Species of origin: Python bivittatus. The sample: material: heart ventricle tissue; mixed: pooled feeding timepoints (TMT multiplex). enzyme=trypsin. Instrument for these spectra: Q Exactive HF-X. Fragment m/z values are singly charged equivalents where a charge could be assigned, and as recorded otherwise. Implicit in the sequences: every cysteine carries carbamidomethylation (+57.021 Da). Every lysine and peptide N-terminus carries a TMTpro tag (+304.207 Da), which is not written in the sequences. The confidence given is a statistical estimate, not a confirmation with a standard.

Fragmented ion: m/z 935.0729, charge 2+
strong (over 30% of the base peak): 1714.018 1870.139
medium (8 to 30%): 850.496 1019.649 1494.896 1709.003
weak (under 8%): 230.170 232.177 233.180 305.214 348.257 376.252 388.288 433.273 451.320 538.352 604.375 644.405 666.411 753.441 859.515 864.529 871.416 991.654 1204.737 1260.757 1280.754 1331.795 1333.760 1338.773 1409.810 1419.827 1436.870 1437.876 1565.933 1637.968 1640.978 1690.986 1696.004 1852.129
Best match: AGPGKPSGASK
Confidence in the match: 99%
Backbone bonds with an ion: 8 of 10; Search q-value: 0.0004; Protein: Titin (TTN, A0A9F5I8Y1); Residues: 18861-18871; Order not shown by the fragments: P3-K5
Fragment matches: {"850.496": "y6", "1019.649": "b5", "376.252": "b1", "305.214": "cleaved tag", "991.654": "a5", "1437.876": "y9 iso1", "538.352": "y2", "433.273": "b2", "1436.870": "y9", "451.320": "y1", "666.411": "y4", "644.405": "internal-GPGK", "348.257": "a1", "1331.795": "b9", "1260.757": "b8", "753.441": "y5"}